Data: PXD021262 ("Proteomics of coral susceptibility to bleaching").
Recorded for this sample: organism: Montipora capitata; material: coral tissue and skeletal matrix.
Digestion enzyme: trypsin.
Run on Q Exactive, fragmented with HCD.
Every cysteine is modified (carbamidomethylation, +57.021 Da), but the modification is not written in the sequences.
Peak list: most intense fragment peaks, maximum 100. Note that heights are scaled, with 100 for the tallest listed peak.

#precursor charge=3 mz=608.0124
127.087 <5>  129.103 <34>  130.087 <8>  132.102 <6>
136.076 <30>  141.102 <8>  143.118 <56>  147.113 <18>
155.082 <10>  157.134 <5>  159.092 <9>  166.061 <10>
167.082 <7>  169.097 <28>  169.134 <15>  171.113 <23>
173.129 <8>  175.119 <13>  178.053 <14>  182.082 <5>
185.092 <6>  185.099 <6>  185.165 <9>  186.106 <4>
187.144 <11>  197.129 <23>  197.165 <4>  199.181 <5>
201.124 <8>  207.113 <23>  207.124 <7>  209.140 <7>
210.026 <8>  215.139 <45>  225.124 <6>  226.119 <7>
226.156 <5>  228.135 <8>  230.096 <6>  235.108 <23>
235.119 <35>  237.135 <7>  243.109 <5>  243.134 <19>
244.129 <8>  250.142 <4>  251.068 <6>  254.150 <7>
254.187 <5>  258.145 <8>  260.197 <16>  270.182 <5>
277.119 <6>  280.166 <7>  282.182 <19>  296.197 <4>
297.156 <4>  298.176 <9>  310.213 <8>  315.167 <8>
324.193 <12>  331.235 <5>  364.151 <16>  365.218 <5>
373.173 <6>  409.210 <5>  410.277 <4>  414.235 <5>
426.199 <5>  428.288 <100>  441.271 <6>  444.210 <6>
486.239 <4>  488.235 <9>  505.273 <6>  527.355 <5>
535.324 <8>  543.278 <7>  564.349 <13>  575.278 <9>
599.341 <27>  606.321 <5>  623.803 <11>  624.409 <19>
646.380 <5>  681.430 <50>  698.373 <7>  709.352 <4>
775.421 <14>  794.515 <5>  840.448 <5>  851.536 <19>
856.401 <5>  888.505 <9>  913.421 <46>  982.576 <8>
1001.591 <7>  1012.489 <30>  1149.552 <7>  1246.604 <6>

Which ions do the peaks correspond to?
147.113 y1
260.197 y2
331.235 y3
428.288 y4
527.355 y5
624.409 y6
681.430 y7
794.515 y8
851.536 y9
982.576 y10
171.113 b2
258.145 b3
315.167 b4
414.235 b5
543.278 b6
840.448 b9
129.103 y1-H2O
130.087 y1-NH3
410.277 y4-H2O
297.156 b4-H2O
709.352 b8-H2O
143.118 a2
226.119 internal VSG-H2O
228.135 internal GIG
244.129 internal VSG
254.150 internal GPV
280.166 internal PSI-H2O
282.182 internal PAI
298.176 internal PSI
365.218 internal PVPA
373.173 internal SGVE
486.239 internal PSIMG

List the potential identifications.
AVSGVEPSIMGIGPVPAIK
Match confidence: 99%